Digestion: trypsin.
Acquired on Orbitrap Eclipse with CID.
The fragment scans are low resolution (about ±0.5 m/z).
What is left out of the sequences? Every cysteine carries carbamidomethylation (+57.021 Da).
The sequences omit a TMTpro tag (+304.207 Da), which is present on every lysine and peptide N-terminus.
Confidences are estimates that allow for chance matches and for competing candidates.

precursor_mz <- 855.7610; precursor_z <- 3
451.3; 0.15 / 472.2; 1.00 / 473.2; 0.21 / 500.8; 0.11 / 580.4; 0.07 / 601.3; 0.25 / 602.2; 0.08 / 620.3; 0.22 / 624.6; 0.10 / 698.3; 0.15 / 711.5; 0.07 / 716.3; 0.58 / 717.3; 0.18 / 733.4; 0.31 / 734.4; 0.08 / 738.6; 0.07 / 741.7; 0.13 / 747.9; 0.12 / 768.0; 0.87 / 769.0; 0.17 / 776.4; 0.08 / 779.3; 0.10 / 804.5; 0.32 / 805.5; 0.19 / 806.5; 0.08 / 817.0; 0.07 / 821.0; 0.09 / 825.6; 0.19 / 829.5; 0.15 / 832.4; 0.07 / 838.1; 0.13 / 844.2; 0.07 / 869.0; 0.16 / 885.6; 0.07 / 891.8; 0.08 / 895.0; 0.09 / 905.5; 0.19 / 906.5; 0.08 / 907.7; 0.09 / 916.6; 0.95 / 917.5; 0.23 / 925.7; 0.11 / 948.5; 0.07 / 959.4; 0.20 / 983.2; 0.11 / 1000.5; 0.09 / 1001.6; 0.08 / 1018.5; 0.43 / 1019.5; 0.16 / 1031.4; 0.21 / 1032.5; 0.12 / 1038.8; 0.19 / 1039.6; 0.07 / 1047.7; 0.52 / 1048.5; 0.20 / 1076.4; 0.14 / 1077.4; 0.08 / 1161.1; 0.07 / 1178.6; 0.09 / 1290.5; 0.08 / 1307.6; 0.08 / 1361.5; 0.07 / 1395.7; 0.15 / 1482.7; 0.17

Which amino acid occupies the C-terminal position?
That is arginine (R).

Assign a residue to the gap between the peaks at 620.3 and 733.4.
The peaks are 113.1 apart, matching leucine or isoleucine (L/I) with residue mass 113.1.

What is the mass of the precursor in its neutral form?
2564.261 Da, the result of (m/z minus 1.00728) times 3.

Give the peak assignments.
472.2 -> y4+ | 601.3 -> y5+ | 716.3 -> y6+ | 829.5 -> y7+ | 1031.4 -> y9+ | 620.3 -> b3+ | 733.4 -> b4+ | 804.5 -> b5+ | 905.5 -> b6+ | 1018.5 -> b7+ | 1178.6 -> b8+ | 1307.6 -> b9+ | 711.5 -> b10++ | 768.0 -> b11++ | 825.6 -> b12++ | 869.0 -> b13++ | 925.7 -> b14++ | 983.2 -> b15++ | 1047.7 -> b16++ | 1161.1 -> b18++ | 698.3 -> y6-H2O+ | 1000.5 -> b7-H2O+ | 776.4 -> a5+ | 916.6 -> b14-H2O++ or y8+ | 473.2 -> y4+ isotope | 602.2 -> y5+ isotope | 717.3 -> y6+ isotope | 734.4 -> b4+ isotope | 805.5 -> b5+ isotope | 906.5 -> b6+ isotope | 1019.5 -> b7+ isotope | 1032.5 -> y9+ isotope

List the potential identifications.
ESVIATLCENLDSLDEPEAR
Match probability: 0.99
Runners-up: none

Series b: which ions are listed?
b3, b4, b5, b6, b7, b8, b9, b10, b11, b12, b13, b14, b15, b16 and b18.

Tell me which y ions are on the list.
y4, y5, y6, y7 and y9.

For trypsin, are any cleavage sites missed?
No site was missed.

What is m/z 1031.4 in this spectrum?
The annotation at m/z 1031.4 is y9+, which stands for the last 9 residues (DSLDEPEAR), charge 1+.